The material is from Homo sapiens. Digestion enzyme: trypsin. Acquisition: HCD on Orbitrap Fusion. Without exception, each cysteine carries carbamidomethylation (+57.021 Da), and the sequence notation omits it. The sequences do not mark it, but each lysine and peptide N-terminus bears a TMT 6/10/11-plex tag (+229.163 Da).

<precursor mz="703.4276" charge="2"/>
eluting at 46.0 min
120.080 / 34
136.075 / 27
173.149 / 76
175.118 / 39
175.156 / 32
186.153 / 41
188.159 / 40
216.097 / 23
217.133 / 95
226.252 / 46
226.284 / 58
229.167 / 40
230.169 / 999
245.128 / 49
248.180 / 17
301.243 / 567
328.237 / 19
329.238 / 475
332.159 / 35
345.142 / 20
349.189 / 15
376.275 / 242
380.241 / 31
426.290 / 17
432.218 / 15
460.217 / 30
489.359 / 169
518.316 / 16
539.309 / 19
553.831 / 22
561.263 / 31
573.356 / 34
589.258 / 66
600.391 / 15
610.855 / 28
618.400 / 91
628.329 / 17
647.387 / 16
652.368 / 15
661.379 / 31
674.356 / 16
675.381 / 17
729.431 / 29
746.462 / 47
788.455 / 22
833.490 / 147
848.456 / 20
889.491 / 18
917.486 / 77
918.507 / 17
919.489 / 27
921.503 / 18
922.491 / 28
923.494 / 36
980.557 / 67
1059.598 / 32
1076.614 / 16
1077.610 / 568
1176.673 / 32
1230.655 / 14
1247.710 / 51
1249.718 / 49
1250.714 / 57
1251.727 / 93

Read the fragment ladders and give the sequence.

The precursor is at m/z 703.4276, its charge is 2+, and its neutral mass is 1404.841 Da.

y ladder, read from the C-terminal end, beginning with water plus a proton (19.018):
y1 376.275: +357.257 = K(+229.16)
y2 489.359: +113.084 = L/I
y3 618.400: +129.041 = E
y4 746.462: +128.062 = Q
y5 833.490: +87.028 = S
y6 980.557: +147.067 = F
y7 1077.610: +97.053 = P
From the last y ion up to MH+: 328.24 = V with the terminal +229.16

b series (read from the N-terminus; start 1.007, a proton):
b1 329.238: +328.231 = V with the terminal +229.16
b2 426.290: +97.052 = P
b3 573.356: +147.066 = F
b5 788.455: +215.099 = possibly N + T, or Q + S (order not shown)
b6 917.486: +129.031 = E
Final b -> MH+ less water: 470.35 = possibly K(+229.16) + L/I (order not shown)

The assignment is VPFSQEIK, and calculation gives its mass as 1404.838 Da. Telling L from I takes more than these masses.

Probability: 99%
Identified fragments:
y1: 376.275
y2: 489.359
y3: 618.400
y4: 746.462
y5: 833.490
y6: 980.557
y7: 1077.610
y7++: 539.309
b1: 329.238
b2: 426.290
b3: 573.356
b5: 788.455
b6: 917.486
y3-H2O: 600.391
y4-NH3: 729.431
y7-H2O: 1059.598
a1: 301.243
a6: 889.491
int. SQ: 216.097
int. PF-CO: 217.133
int. PF: 245.128
int. PFS: 332.159
int. SQE: 345.142
int. PFSQ: 460.217
int. PFSQE: 589.258
F immonium: 120.080
cleaved tag: 230.169